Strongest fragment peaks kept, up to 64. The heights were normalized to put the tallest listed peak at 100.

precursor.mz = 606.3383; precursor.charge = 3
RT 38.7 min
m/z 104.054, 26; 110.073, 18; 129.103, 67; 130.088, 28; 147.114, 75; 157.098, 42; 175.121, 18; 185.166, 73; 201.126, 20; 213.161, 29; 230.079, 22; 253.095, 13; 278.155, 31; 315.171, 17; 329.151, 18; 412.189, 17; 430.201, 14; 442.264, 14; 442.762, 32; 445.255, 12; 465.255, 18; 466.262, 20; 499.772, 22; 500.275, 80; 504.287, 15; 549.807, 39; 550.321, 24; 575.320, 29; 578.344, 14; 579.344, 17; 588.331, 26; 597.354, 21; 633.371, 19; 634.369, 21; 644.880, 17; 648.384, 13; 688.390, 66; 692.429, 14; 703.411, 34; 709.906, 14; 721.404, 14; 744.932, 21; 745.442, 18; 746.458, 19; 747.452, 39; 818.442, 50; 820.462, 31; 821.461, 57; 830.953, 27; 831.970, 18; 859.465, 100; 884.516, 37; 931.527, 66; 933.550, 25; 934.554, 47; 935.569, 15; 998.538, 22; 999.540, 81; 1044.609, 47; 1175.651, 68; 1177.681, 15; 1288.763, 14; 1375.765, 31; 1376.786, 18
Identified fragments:
175.121 → y1
504.287 → y4
575.320 → y5
703.411 → y6
818.442 → y7
931.527 → y8
466.262 → y8++
1044.609 → y9
1175.651 → y10
588.331 → y10++
644.880 → y11++
1375.765 → y12
688.390 → y12++
744.932 → y13++
830.953 → y15++
859.465 → y16++
157.098 → b2
329.151 → b4
129.103 → a2
201.126 → internal-IS
230.079 → internal-GGD
315.171 → internal-DKA
104.054 → imm M
Top hit: VGGDISIMLLDKASLER (0.99)
Modified residues: none; Elemental formula: C78H137N21O26S; Error: +9.1 ppm; Intensity explained: 43%; Bonds covered: 13 of 16; From protein: Adenylyl-sulfate reductase subunit alpha (aprA, A0A4P6HRV0); Observed mass: 1815.993 Da; Residues whose order the peaks leave open: G3-D4, S14-E16

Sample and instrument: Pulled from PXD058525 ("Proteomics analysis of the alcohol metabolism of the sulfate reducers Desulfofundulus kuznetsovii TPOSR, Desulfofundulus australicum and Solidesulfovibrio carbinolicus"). Sample conditions: material: cells; genotype: wild type; treatment: electron donor: methanol; dose: 20 mM; medium: sulfate basal medium with cobalt and vitamin B12; time: mid-exponential phase. Protein cleavage by trypsin. The mass spectrometer used was Orbitrap Exploris 480, with HCD as the fragmentation method.